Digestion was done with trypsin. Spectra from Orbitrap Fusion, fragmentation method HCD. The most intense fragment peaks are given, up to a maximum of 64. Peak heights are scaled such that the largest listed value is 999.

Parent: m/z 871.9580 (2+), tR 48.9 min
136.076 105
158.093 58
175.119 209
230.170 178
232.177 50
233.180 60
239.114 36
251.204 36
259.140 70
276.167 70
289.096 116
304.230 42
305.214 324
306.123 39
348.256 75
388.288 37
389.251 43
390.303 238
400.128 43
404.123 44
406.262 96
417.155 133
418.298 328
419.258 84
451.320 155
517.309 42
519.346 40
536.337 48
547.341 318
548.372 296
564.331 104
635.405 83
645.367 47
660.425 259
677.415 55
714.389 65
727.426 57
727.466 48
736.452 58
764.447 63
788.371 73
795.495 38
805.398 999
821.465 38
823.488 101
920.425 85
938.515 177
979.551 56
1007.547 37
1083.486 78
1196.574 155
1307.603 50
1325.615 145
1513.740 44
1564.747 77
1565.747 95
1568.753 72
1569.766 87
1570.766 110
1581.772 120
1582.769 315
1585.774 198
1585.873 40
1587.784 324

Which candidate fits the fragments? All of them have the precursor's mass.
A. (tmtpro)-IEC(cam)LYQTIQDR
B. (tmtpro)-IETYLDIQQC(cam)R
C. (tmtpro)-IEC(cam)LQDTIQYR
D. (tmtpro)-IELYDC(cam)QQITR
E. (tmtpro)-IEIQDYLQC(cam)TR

Result: D, (tmtpro)-IELYDC(cam)QQITR. How many b and y ions does each candidate match? 5 for A, 5 for B, 5 for C, 15 for D and 8 for E.

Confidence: near certain, 99%
Interpreted peaks:
136.08  imm(Y)
158.09  y1-NH3
175.12  y1
259.14  y2-NH3
276.17  y2
289.10  int C(cam)Q
305.21  whole tag
389.25  y3
390.30  a1
404.12  int DC(cam)Q
417.16  int C(cam)QQ
418.30  b1
517.31  y4
519.35  a2
547.34  b2
645.37  y5
660.43  b3
788.37  y6-NH3
795.50  a4
805.40  y6
823.49  b4
920.43  y7
938.52  b5
1083.49  y8
1196.57  y9
1307.60  y10-H2O
1325.62  y10